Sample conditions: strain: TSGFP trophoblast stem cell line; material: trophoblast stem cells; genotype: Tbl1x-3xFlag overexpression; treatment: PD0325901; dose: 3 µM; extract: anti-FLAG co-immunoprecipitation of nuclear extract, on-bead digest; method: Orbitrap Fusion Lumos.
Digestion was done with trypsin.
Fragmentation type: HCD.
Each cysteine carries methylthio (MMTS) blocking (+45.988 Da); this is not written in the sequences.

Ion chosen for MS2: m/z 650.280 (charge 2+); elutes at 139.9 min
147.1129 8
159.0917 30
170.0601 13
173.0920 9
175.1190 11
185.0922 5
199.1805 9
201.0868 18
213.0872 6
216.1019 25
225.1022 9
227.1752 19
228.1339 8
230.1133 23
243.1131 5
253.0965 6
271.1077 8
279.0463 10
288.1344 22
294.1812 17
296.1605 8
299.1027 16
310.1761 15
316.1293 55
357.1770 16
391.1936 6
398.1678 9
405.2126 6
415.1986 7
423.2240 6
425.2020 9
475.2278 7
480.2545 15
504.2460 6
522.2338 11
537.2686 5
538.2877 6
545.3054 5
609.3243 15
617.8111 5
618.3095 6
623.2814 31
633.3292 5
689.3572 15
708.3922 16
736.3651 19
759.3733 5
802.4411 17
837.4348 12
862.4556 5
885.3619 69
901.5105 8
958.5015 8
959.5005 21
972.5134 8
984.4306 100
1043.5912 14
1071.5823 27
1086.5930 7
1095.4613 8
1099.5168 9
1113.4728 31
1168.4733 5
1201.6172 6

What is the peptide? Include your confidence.
WEVCLTMSER, probability 0.99

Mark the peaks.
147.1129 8 n/a
159.0917 30 W immonium
170.0601 13 n/a
173.0920 9 n/a
175.1190 11 y1
185.0922 5 n/a
199.1805 9 n/a
201.0868 18 n/a
213.0872 6 n/a
216.1019 25 n/a
225.1022 9 n/a
227.1752 19 n/a
228.1339 8 n/a
230.1133 23 n/a
243.1131 5 n/a
253.0965 6 n/a
271.1077 8 n/a
279.0463 10 n/a
288.1344 22 a2
294.1812 17 n/a
296.1605 8 n/a
299.1027 16 n/a
310.1761 15 n/a
316.1293 55 b2
357.1770 16 n/a
391.1936 6 y3
398.1678 9 n/a
405.2126 6 n/a
415.1986 7 b3
423.2240 6 n/a
425.2020 9 n/a
475.2278 7 n/a
480.2545 15 n/a
504.2460 6 n/a
522.2338 11 y4
537.2686 5 n/a
538.2877 6 n/a
545.3054 5 n/a
609.3243 15 n/a
617.8111 5 n/a
618.3095 6 n/a
623.2814 31 y5
633.3292 5 n/a
689.3572 15 n/a
708.3922 16 n/a
736.3651 19 y6
759.3733 5 n/a
802.4411 17 n/a
837.4348 12 n/a
862.4556 5 n/a
885.3619 69 y7
901.5105 8 n/a
958.5015 8 n/a
959.5005 21 n/a
972.5134 8 n/a
984.4306 100 y8
1043.5912 14 n/a
1071.5823 27 n/a
1086.5930 7 n/a
1095.4613 8 y9-H2O
1099.5168 9 n/a
1113.4728 31 y9
1168.4733 5 n/a
1201.6172 6 n/a
Probable co-eluting peptide: EAICEVALDYK (2+), giving 147.1129 y1 | 201.0868 b2 | 310.1761 y2 | 425.2020 y3 | 538.2877 y4 | 609.3243 y5 | 708.3922 y6 | 837.4348 y7 | 1099.5168 y9